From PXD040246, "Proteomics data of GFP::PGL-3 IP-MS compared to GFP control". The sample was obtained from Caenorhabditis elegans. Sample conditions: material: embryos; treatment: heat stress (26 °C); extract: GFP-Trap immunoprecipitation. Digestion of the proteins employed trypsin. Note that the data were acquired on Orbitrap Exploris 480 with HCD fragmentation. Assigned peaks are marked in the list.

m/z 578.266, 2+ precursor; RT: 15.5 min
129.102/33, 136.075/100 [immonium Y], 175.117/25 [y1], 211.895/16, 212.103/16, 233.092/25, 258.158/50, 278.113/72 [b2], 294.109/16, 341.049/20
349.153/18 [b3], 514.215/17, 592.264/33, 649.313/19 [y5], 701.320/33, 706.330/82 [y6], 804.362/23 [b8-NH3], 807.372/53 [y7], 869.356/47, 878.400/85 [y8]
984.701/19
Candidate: YNATGSINC(+57.02)R [near certain, 99%]
Mods: carbamidomethylation on C9 | Formula: C46H74N16O17S | Calculated monoisotopic mass: 1154.5139 Da | Intensity explained: 60% | Bonds covered: 5 of 9 | From protein: Dicer-related helicase (drh-1, G5EDI8) | Position in protein: 937-946 | Protein's organism: Caenorhabditis elegans | Neutral mass: 1154.517 Da | Residues whose order the peaks leave open: Y1-N2, S6-C9